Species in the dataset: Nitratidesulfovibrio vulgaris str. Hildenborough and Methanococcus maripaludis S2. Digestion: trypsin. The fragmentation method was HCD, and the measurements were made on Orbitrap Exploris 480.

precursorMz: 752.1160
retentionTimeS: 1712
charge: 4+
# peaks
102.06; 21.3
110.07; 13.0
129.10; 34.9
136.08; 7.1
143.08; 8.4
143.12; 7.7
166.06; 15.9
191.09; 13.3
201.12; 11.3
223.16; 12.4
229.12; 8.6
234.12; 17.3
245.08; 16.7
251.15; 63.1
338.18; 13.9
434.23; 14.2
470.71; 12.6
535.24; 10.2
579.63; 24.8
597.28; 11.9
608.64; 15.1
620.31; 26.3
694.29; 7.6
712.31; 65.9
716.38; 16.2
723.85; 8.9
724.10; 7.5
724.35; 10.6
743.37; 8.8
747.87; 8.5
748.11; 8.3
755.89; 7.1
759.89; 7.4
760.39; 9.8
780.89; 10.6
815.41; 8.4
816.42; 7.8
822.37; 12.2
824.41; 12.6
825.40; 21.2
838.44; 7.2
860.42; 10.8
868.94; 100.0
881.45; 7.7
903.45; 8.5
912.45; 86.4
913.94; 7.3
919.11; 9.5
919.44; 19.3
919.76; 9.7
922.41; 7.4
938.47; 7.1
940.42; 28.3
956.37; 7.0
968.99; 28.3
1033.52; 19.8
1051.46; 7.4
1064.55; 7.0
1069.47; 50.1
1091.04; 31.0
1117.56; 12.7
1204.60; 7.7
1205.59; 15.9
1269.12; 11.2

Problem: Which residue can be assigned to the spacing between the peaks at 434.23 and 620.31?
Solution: The spacing comes out at 186.08. That corresponds to tryptophan (W), residue mass 186.08.

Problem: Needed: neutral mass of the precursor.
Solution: 3004.435 Da, i.e. (m/z − 1.00728) × 4.

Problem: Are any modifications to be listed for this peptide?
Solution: None.

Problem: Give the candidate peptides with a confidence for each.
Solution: LHSMGADIDELSPEQRKYLSDWKEGT (99%)

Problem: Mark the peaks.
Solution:
* 102.06 = y1-H2O
* 110.07 = immonium H
* 136.08 = immonium Y
* 201.12 = internal LS
* 223.16 = a2
* 229.12 = internal DI
* 245.08 = internal DE
* 251.15 = b2
* 338.18 = b3
* 434.23 = y4
* 470.71 = b9++
* 535.24 = b10++
* 579.63 = y14+++
* 597.28 = b6
* 608.64 = y15+++
* 620.31 = y5
* 712.31 = b7
* 755.89 = y12++
* 822.37 = y7
* 825.40 = b8
* 860.42 = y14-NH3++
* 868.94 = y14++
* 903.45 = y15-H2O++
* 912.45 = y15++
* 919.11 = y24+++
* 919.44 = y24+++ iso1
* 922.41 = b9-H2O
* 940.42 = b9
* 968.99 = y16++
* 1033.52 = y17++
* 1051.46 = b10-H2O
* 1069.47 = b10
* 1091.04 = y18++
* 1269.12 = y22++

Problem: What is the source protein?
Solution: S-inosyl-L-homocysteine hydrolase (ahcY, Q6LYR8, Methanococcus maripaludis), residues 390 to 415.

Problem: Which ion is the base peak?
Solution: m/z 868.94 is identified as y14++, representing the last 14 residues (PEQRKYLSDWKEGT), charge 2+.